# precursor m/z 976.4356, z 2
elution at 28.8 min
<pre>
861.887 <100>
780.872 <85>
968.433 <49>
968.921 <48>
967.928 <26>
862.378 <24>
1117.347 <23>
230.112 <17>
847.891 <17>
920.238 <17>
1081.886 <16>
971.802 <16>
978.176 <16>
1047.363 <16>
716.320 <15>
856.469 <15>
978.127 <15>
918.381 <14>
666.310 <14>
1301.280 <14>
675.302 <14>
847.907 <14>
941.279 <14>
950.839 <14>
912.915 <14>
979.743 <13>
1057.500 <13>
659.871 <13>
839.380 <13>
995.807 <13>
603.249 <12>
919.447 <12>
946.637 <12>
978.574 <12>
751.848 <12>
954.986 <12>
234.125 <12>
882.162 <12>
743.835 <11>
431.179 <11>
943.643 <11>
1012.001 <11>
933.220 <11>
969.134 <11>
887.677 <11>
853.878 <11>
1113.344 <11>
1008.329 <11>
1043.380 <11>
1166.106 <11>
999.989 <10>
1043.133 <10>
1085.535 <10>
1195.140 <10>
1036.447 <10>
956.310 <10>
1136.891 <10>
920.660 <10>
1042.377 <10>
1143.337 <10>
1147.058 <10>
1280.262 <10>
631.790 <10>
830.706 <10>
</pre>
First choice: [+42.0106]-SFDPNLLHNNGHNGYPN
Probability correct: 90%
Runners-up: nothing close
Modified residues: acetylation on the N-terminus
Molecular formula: C85H118N26O28
Mass error: -2.2 ppm
Neutral mass: 1950.857 Da
Order taken from the database: S1-D3, P4-N5, L7-N13, G14-Y15, P16-N17
Ions assigned: 230.11 [y2 +PN]; 780.87 [y14(2+)]; 603.25 [b5]; 716.32 [b6 +L]; 751.85 [b13(2+)]; 861.89 [b15(2+) +GY]; 967.93 [precursor-NH3(2+)]; 968.43 [precursor-NH3(2+) isotope]

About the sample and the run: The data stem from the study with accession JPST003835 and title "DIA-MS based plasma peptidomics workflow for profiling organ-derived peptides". The specimen is from Mus musculus. Experimental condition: material: kidney; extract: endogenous peptide extract. Data were acquired on peptides that had not been treated with a protease. The instrument in this experiment was timsTOF HT.